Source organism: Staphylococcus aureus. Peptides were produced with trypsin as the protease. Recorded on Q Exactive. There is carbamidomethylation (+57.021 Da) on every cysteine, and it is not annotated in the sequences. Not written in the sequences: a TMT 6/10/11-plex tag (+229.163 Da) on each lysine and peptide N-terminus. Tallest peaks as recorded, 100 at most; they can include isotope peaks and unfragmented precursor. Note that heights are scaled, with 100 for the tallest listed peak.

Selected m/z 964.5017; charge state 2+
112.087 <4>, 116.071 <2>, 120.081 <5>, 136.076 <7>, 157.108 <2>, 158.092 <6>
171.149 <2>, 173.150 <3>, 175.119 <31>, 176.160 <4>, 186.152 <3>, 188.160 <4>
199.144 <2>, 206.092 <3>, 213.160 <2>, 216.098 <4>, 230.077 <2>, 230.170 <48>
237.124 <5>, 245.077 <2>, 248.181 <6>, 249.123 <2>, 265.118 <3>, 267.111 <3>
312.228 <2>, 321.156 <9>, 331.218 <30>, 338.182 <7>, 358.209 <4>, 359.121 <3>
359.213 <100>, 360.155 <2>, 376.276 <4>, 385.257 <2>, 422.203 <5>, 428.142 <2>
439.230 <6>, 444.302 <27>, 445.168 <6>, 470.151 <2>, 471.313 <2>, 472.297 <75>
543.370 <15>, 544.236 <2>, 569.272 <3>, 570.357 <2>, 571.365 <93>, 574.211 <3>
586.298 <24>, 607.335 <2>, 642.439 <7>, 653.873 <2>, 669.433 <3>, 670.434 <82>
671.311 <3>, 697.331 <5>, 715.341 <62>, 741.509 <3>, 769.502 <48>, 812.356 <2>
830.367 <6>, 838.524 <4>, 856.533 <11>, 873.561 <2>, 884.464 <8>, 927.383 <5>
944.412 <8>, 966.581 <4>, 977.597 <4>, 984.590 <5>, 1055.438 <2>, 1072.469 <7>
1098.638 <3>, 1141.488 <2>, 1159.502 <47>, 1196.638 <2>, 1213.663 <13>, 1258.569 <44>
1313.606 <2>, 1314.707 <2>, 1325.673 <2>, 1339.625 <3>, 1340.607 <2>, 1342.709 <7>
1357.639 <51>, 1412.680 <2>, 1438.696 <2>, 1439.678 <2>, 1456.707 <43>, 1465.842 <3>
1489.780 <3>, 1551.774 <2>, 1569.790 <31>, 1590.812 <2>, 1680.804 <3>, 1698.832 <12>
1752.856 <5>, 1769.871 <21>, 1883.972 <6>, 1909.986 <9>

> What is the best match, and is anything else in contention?
EIVVVSQNDEFTYR (99%)

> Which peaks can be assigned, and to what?
immonium R-NH3 at 112.09 | immonium F at 120.08 | immonium Y at 136.08 | y1-H2O+ at 157.11 | y1-NH3+ at 158.09 | int VV-CO at 171.15 | y1+ at 175.12 | int VV at 199.14 | int IV at 213.16 | int SQ at 216.10 | int ND at 230.08 | tag ion at 230.17 | int TY-CO at 237.12 | int DE at 245.08 | int FT at 249.12 | int TY at 265.12 | int IVV at 312.23 | y2-NH3+ at 321.16 | a1+ at 331.22 | y2+ at 338.18 | int NDE at 359.12 | b1+ at 359.21 | y3-NH3+ at 422.20 | y3+ at 439.23 | a2+ at 444.30 | int SQND at 445.17 | b2+ at 472.30 | a3+ at 543.37 | y4-NH3+ at 569.27 | b3+ at 571.37 | y4+ at 586.30 | a4+ at 642.44 | b4+ at 670.43 | y5-H2O+ at 697.33 | y5+ at 715.34 | a5+ at 741.51 | b5+ at 769.50 | y6-H2O+ at 812.36 | y6+ at 830.37 | b6-H2O+ at 838.52 | b6+ at 856.53 | y7-NH3+ at 927.38 | y7+ at 944.41 | b7-H2O+ at 966.58 | b7+ at 984.59 | y8-NH3+ at 1055.44 | y8+ at 1072.47 | b8+ at 1098.64 | y9-H2O+ at 1141.49 | y9+ at 1159.50 | b9-NH3+ at 1196.64 | b9+ at 1213.66 | y10+ at 1258.57 | a10+ at 1314.71 | b10-NH3+ at 1325.67 | y11-H2O+ at 1339.63 | y11-NH3+ at 1340.61 | b10+ at 1342.71 | y11+ at 1357.64 | y12-H2O+ at 1438.70 | y12-NH3+ at 1439.68 | y12+ at 1456.71 | b11+ at 1489.78 | y13-H2O+ at 1551.77 | y13+ at 1569.79 | b12+ at 1590.81

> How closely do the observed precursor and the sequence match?
Calculation gives m/z 964.5018, hence an error of -0.1 ppm.

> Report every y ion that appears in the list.
y1, y2, y3, y4, y5, y6, y7, y8, y9, y10, y11, y12 and y13.

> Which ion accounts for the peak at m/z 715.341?
The signal at m/z 715.341 corresponds to y5+, namely the last 5 residues (EFTYR), charge 1+.

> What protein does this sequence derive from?
Dihydrofolate synthase/folylpolyglutamate synthase (folC, A0AAJ5CS47), residues 226 to 239 (shared; other genes: 9).